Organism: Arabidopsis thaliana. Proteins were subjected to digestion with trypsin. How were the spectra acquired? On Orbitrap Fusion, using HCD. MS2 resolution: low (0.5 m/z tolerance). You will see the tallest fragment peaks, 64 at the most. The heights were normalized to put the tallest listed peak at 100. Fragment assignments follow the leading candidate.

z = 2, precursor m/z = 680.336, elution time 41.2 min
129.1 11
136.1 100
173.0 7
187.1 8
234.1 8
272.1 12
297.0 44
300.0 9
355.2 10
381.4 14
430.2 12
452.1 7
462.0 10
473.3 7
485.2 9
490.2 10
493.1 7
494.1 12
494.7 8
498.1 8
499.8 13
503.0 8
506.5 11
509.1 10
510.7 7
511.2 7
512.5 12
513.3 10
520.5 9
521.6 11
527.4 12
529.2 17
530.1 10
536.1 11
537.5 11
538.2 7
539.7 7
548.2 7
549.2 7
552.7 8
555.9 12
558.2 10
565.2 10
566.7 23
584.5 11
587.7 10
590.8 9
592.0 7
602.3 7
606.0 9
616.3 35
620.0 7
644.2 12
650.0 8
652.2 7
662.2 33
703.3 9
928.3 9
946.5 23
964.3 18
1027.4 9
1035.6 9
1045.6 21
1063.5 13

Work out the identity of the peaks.
297.0 y2; 355.2 b3; 529.2 b5; 616.3 b6; 703.3 b7; 964.3 b10; 1063.5 b11; 511.2 b5-18; 946.5 b10-18; 136.1 imm(Y)

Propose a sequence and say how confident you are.
KLISSSSSSSVYD
How sure: secure

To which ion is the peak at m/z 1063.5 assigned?
The peak at m/z 1063.5 is b11: the first 11 residues (KLISSSSSSSV), charge 1+.